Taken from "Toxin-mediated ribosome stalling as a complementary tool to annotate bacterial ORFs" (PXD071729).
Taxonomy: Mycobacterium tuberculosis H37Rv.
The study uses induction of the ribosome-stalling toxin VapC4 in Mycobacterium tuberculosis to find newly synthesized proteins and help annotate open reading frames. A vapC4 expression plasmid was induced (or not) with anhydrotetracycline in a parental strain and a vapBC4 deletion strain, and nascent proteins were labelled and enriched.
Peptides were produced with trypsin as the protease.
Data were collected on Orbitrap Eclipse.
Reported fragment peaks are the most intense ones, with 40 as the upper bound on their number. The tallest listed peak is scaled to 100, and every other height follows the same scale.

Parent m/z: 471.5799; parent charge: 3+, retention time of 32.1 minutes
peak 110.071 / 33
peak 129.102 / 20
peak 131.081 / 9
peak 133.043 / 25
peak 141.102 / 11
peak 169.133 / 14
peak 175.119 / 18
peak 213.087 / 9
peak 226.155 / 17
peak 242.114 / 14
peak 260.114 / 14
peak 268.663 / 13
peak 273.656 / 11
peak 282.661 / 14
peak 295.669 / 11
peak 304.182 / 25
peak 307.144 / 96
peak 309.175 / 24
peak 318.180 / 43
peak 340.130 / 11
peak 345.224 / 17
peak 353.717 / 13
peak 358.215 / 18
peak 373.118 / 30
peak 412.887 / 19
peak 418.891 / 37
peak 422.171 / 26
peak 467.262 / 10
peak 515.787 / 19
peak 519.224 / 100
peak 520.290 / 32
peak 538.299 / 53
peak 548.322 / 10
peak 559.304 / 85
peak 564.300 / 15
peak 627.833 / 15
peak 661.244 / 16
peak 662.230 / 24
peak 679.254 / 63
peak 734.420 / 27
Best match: SAHSTVDRVDAVR, very high, 99%
Elemental formula: C57H97N21O21
Share of listed intensity explained: 24%
Bond coverage: 6 of 12
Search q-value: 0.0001
Neutral mass: 1411.718 Da
Assignments: 110.07 [imm. H], 131.08 [a(2)], 175.12 [y(1)], 345.22 [y(3)], 358.22 [y(6)²⁺], 418.89 [y(11)³⁺], 515.79 [y(9)²⁺], 559.30 [y(10)²⁺], 627.83 [y(11)²⁺]
Probably co-isolated: APKPGSPVC(cam)PDC(cam)K [z=3] - 307.14 [y(2)], 422.17 [y(3)], 519.22 [y(4)], 538.30 [b(6)], 679.25 [y(5)], 734.42 [b(8)]